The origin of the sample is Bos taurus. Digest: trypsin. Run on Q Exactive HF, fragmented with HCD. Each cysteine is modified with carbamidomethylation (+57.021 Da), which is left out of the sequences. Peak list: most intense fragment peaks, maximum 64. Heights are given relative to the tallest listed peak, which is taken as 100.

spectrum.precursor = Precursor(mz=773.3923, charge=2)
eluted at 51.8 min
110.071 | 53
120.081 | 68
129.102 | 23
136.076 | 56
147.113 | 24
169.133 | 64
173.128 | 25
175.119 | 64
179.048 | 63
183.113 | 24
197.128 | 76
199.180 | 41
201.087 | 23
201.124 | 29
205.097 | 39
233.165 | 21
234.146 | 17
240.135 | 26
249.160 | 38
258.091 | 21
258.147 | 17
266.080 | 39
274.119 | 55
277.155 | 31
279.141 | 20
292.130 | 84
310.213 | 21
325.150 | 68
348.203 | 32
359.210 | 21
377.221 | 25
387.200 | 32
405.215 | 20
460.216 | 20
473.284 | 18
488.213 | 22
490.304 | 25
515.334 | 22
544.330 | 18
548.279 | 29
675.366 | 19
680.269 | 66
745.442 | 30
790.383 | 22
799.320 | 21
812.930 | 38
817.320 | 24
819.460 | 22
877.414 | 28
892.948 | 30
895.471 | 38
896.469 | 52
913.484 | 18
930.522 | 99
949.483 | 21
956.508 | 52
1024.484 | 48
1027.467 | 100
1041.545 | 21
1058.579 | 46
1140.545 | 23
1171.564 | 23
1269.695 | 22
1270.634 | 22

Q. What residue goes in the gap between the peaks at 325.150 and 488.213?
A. Peak-to-peak difference 163.063; matches tyrosine (Y), residue mass 163.063.

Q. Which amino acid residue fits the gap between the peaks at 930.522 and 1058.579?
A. The interval measures 128.057 and matches glutamine (Q), residue mass 128.059.

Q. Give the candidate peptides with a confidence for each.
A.
* (pyro)-QVNYQGQMVNLIR (secure, 99%)

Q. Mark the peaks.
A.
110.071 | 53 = n/a
120.081 | 68 = n/a
129.102 | 23 = n/a
136.076 | 56 = Y immonium
147.113 | 24 = n/a
169.133 | 64 = n/a
173.128 | 25 = n/a
175.119 | 64 = y1+
179.048 | 63 = n/a
183.113 | 24 = a2+
197.128 | 76 = n/a
199.180 | 41 = n/a
201.087 | 23 = n/a
201.124 | 29 = n/a
205.097 | 39 = n/a
233.165 | 21 = n/a
234.146 | 17 = n/a
240.135 | 26 = n/a
249.160 | 38 = n/a
258.091 | 21 = n/a
258.147 | 17 = n/a
266.080 | 39 = n/a
274.119 | 55 = n/a
277.155 | 31 = n/a
279.141 | 20 = n/a
292.130 | 84 = n/a
310.213 | 21 = n/a
325.150 | 68 = b3+
348.203 | 32 = n/a
359.210 | 21 = n/a
377.221 | 25 = n/a
387.200 | 32 = n/a
405.215 | 20 = n/a
460.216 | 20 = a4+
473.284 | 18 = n/a
488.213 | 22 = b4+
490.304 | 25 = n/a
515.334 | 22 = y4+
544.330 | 18 = n/a
548.279 | 29 = n/a
675.366 | 19 = n/a
680.269 | 66 = n/a
745.442 | 30 = y6+
790.383 | 22 = n/a
799.320 | 21 = n/a
812.930 | 38 = n/a
817.320 | 24 = n/a
819.460 | 22 = n/a
877.414 | 28 = n/a
892.948 | 30 = n/a
895.471 | 38 = n/a
896.469 | 52 = n/a
913.484 | 18 = y8-NH3+
930.522 | 99 = y8+
949.483 | 21 = n/a
956.508 | 52 = n/a
1024.484 | 48 = n/a
1027.467 | 100 = n/a
1041.545 | 21 = y9-NH3+
1058.579 | 46 = y9+
1140.545 | 23 = n/a
1171.564 | 23 = n/a
1269.695 | 22 = n/a
1270.634 | 22 = n/a